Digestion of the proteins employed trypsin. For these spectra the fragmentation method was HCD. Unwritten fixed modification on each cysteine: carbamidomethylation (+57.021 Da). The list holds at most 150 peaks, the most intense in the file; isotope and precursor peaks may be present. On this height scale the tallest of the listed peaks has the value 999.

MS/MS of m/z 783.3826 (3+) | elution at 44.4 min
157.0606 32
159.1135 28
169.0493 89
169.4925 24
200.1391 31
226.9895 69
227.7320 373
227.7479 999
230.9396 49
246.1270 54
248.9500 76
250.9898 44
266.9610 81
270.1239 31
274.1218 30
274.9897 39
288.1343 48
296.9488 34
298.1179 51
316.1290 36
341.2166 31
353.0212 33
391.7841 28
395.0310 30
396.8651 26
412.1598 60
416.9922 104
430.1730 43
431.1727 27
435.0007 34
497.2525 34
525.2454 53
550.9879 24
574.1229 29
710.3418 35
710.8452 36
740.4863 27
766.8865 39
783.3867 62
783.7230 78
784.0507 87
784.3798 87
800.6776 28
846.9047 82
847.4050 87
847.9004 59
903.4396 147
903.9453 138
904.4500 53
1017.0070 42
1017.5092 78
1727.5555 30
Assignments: 288.1343 a2, 298.1179 b2-H2O, 316.1290 b2, 412.1598 b3-H2O, 430.1730 b3, 431.1727 b3 M+1, 525.2454 b4-H2O, 710.3418 y13²⁺, 710.8452 y13²⁺ M+1, 766.8865 y14²⁺, 846.9047 y15²⁺, 847.4050 y15²⁺ M+1, 847.9004 y15²⁺ M+2, 903.4396 y16²⁺, 903.9453 y16²⁺ M+1, 904.4500 y16²⁺ M+2, 1017.0070 y18²⁺, 1017.5092 y18²⁺ M+1
Top candidate: EWNILCITDVVYNHTAANSK (fairly confident)
Modified residues: only the fixed ones
Chemical formula: C103H158N28O33S
Calculated mass: 2347.1267 Da
Intensity explained: 28%
Backbone bonds with an ion: 6 of 19
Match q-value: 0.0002
Order not shown by the fragments: E1-W2, T8-K20